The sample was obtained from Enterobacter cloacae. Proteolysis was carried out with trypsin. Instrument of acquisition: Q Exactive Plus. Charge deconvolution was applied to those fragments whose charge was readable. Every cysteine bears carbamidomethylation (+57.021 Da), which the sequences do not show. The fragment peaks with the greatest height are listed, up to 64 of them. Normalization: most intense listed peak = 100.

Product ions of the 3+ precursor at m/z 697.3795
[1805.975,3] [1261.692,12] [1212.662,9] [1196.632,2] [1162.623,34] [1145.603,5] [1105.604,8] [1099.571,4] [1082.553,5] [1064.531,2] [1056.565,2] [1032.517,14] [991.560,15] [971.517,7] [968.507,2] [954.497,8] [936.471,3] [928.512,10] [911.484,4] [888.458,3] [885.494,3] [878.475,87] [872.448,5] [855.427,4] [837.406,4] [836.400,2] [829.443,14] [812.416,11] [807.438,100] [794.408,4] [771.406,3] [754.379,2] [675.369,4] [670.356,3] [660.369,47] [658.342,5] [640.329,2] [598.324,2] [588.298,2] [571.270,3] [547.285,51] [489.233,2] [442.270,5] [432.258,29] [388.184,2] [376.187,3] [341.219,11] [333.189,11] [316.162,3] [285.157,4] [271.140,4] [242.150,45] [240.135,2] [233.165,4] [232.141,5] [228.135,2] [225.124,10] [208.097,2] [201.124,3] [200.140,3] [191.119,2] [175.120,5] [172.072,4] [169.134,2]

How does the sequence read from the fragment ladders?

The precursor appears at m/z 697.3795 with charge 3+; its neutral mass is 2089.117 Da.

y series, C-terminal end first, starting from the mass of water plus a proton (19.018):
y1 175.120: +156.102 = R
y2 232.141: +57.021 = G
y3 333.189: +101.048 = T
y4 432.258: +99.069 = V
y5 547.285: +115.027 = D
y6 660.369: +113.084 = L/I
y7 807.438: +147.069 = F
y8 878.475: +71.037 = A
y9 991.560: +113.085 = L/I
y10 1105.604: +114.044 = N
y11 1162.623: +57.019 = G
y12 1261.692: +99.069 = V
Last y -> MH+ (whole peptide): 828.43 = a gap that this step does not resolve

The b series goes from the N-terminus, and its starting value is a proton (1.007):
b2 242.150: +241.143 = a gap consistent with L/I + Q
b3 341.219: +99.069 = V
b4 442.270: +101.051 = T
b6 658.342: +216.072 = a gap consistent with D + T, or E + S
b7 829.443: +171.101 = K(+43.01)
b8 928.512: +99.069 = V
b10 1099.571: +171.059 = a gap consistent with G + N
b11 1212.662: +113.091 = L/I

Reading, N- to C-terminus: [241.143]VT[216.072]K(+43.01)VGNLAFLDVTGR (unresolved stretches are given as masses). Each L may be isoleucine.

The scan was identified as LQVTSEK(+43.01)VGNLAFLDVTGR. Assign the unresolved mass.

241.143 = LQ (calculated 241.143)
216.072 = SE (calculated 216.075)
The whole peptide comes to 2089.117 Da, against 2089.117 measured.

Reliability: good
Identified fragments: 175.120: y1 | 232.141: y2 | 333.189: y3 | 432.258: y4 | 547.285: y5 | 660.369: y6 | 807.438: y7 | 878.475: y8 | 991.560: y9 | 1105.604: y10 | 1162.623: y11 | 1261.692: y12 | 242.150: b2 | 341.219: b3 | 442.270: b4 | 658.342: b6 | 829.443: b7 | 928.512: b8 | 1099.571: b10 | 1212.662: b11 | 316.162: y3-NH3 | 1145.603: y11-NH3 | 225.124: b2-NH3 | 640.329: b6-H2O | 812.416: b7-NH3 | 911.484: b8-NH3 | 968.507: b9-NH3 | 1082.553: b10-NH3 | 598.324: b11-NH3++ | 172.072: GN internal | 200.140: QV-CO internal | 201.124: VT internal | 228.135: QV internal | 271.140: VGN internal | 285.157: GNL internal | 376.187: FLD internal | 388.184: SEK(+43.01) internal | 489.233: TSEK(+43.01) internal